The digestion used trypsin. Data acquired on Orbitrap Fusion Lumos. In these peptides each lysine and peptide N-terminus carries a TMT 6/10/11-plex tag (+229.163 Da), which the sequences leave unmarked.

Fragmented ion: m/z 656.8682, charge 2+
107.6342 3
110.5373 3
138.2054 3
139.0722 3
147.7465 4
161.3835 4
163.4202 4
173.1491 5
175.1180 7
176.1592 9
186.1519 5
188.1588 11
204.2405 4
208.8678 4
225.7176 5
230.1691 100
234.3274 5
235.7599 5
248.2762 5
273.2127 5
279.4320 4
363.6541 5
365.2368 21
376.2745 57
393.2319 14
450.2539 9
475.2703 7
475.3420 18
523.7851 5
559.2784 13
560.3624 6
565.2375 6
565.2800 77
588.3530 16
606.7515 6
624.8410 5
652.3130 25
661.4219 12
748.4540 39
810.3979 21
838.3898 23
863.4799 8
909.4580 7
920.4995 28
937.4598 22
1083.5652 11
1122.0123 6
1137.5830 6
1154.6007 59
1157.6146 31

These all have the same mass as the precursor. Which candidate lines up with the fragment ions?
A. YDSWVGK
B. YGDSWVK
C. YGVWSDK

The answer is YGDSWVK, option B.

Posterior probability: 99%
Marked peaks: 230.1691 is intact tag; 565.2800 is b3; 376.2745 is y1; 748.4540 is y4; 920.4995 is y6; 652.3130 is b4; 838.3898 is b5; 937.4598 is b6; 365.2368 is a1; 810.3979 is a5; 475.3420 is y2; 393.2319 is b1; 661.4219 is y3; 450.2539 is b2; 863.4799 is y5; 909.4580 is a6